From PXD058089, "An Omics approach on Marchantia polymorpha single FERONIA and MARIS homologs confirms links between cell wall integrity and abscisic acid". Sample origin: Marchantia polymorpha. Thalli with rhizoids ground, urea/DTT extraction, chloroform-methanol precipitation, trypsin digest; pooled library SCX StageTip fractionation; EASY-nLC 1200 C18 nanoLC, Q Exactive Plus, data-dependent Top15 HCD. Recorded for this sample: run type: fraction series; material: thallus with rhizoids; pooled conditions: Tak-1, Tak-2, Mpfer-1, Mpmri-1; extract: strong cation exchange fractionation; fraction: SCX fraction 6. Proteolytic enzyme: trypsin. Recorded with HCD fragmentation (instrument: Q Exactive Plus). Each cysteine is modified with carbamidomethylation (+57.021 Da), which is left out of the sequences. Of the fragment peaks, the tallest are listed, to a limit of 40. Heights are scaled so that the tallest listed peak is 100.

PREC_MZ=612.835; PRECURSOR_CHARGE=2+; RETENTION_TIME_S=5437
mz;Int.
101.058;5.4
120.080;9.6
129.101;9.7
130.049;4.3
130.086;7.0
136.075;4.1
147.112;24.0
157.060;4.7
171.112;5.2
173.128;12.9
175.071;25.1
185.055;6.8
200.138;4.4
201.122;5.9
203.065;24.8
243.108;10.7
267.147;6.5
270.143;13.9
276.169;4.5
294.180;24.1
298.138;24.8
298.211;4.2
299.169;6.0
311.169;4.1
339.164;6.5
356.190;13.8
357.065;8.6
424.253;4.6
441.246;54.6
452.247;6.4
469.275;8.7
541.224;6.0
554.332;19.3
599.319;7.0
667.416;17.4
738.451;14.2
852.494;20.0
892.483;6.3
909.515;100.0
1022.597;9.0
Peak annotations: {"120.080": "imm(F)", "129.101": "y(1)-H2O", "130.086": "y(1)-NH3", "147.112": "y(1)", "171.112": "int(IG)", "173.128": "int(SI-CO)", "175.071": "a(2)", "185.055": "b(2)-H2O", "201.122": "int(SI)", "203.065": "b(2)", "243.108": "int(GNA)", "276.169": "y(2)-H2O", "294.180": "y(2)", "298.138": "b(3)-H2O", "298.211": "int(ALI)", "299.169": "int(NAL)", "356.190": "int(IGNA)", "441.246": "y(3)", "541.224": "b(6)-NH3", "554.332": "y(4)", "667.416": "y(5)", "738.451": "y(6)", "852.494": "y(7)", "892.483": "y(8)-NH3", "909.515": "y(8)", "1022.597": "y(9)"}
Rank 1: DSIGNALIFFK
Chance of being right: 0.99
PTMs: none | Calculated monoisotopic mass: 1223.6550 Da | Explained intensity: 84% | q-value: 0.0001 | Precursor neutral mass: 1223.655 Da